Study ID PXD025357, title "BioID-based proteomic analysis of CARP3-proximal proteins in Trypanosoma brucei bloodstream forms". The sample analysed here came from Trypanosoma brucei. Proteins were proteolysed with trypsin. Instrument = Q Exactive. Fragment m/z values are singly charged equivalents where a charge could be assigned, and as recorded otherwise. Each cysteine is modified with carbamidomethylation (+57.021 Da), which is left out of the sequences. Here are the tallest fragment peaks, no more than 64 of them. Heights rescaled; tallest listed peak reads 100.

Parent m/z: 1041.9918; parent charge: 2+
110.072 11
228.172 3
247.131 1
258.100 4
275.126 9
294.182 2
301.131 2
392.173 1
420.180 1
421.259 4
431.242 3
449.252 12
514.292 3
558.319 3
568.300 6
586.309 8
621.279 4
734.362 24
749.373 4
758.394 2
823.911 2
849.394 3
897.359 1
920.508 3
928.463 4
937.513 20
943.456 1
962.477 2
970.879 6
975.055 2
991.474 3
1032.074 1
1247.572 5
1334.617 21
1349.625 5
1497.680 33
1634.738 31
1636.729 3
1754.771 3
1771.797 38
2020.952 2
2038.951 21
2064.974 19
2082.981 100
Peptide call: TPIHHYSGNNLDLGTACGR
Probability correct: 0.99
Precursor error: -0.5 ppm | Share of listed intensity explained: 78% | Cleavages seen: 11 of 18 | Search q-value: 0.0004
Interpreted peaks: [(110.072, "immonium H"), (247.131, "HH-CO internal"), (275.126, "HH internal"), (294.182, "b3-H2O"), (301.131, "HY internal"), (392.173, "y3"), (421.259, "a4"), (431.242, "b4-H2O"), (449.252, "b4"), (558.319, "a5"), (568.300, "b5-H2O"), (586.309, "b5"), (621.279, "y6"), (734.362, "y7"), (749.373, "b6"), (849.394, "y8"), (962.477, "y9"), (991.474, "y18²⁺"), (1247.572, "y12"), (1334.617, "y13"), (1349.625, "b12"), (1497.680, "y14"), (1634.738, "y15"), (1754.771, "y16-NH3"), (1771.797, "y16"), (2082.981, "parent")]